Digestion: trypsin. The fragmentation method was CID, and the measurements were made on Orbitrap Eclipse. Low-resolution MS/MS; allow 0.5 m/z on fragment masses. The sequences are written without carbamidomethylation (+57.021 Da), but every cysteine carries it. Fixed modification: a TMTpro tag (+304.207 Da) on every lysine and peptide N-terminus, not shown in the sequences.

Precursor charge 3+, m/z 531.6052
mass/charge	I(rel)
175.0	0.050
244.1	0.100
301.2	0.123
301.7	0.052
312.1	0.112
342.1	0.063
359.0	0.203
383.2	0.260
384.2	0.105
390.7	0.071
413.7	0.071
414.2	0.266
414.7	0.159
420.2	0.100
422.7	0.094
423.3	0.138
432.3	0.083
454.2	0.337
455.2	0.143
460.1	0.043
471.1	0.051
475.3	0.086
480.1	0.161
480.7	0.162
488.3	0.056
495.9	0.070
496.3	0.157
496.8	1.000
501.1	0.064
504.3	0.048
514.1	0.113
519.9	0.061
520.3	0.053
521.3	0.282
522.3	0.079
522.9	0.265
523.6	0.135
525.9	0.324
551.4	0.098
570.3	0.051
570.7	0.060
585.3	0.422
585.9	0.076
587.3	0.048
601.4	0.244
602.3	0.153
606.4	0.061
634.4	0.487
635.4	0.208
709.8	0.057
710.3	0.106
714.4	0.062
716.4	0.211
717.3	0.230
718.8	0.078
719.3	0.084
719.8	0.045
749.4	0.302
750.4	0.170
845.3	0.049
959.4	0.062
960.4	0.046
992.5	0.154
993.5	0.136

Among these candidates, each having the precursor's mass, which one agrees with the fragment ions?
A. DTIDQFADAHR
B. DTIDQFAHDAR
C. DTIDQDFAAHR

(C)

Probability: 0.99
Peak identities:
175.0  y1+
312.1  y2+
383.2  y3+
454.2  y4+
601.4  y5+
301.2  y5++
716.4  y6+
359.0  y6++
422.7  y7++
959.4  y8+
480.7  y8++
587.3  y10++
420.2  b1+
521.3  b2+
634.4  b3+
749.4  b4+
992.5  b6+
496.8  b6++
570.3  b7++
710.3  b10++
413.7  y7-H2O++
606.4  a3+
525.9  precursor-H2O+++
455.2  y4+ M+1
522.3  b2+ M+1
635.4  b3+ M+1
750.4  b4+ M+1
960.4  y8+ M+1